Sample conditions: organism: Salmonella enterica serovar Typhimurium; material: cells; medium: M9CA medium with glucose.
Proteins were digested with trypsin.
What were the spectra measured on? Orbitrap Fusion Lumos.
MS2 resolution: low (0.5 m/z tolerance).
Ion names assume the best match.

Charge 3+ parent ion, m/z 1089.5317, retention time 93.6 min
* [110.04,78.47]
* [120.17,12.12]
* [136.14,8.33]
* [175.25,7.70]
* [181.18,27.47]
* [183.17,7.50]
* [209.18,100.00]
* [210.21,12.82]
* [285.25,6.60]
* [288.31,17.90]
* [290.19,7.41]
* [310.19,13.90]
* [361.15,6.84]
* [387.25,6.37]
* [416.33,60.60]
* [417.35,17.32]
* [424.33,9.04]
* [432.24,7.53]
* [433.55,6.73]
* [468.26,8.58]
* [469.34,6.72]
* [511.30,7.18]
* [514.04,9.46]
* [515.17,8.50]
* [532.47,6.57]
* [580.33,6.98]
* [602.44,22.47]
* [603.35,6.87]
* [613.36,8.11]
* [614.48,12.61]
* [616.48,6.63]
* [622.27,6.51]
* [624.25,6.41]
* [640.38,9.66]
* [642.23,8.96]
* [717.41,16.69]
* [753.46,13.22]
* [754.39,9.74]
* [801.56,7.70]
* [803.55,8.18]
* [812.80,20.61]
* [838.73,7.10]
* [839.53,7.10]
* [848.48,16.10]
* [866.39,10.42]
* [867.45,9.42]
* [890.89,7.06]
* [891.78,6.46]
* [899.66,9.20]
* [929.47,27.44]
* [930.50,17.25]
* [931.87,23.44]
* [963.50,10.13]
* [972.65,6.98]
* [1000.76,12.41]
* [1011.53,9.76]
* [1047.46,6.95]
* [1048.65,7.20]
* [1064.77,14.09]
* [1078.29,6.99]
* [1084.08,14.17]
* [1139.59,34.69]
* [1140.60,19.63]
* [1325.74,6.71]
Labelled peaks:
110.04	immonium H
120.17	immonium F
181.18	a2
209.18	b2
285.25	y2-H2O
310.19	b3
416.33	y3
417.35	y3 M+1
424.33	b4
511.30	b5
514.04	b9++
602.44	y5
603.35	y5 M+1
622.27	b6-H2O
640.38	b6
717.41	y6
753.46	b7
803.55	b14-H2O++
812.80	b14++ or b22+++
866.39	b8
890.89	y16++
929.47	y8
930.50	y8 M+1
1000.76	b18++
1064.77	b19++
1139.59	y10
1140.60	y10 M+1
First choice: HATNSELLC[+57.0215]EAFLHAFTGQPLPDDADLRK
Confidence in the match: 0.99
Elemental formula: C143H220N40O46S
Monoisotopic mass: 3265.5826 Da
Intensity explained: 64%
Order taken from the database: H1-A2, E10-L13, H14-G18, P20-L21, P22-D23, A25-D26, L27-K29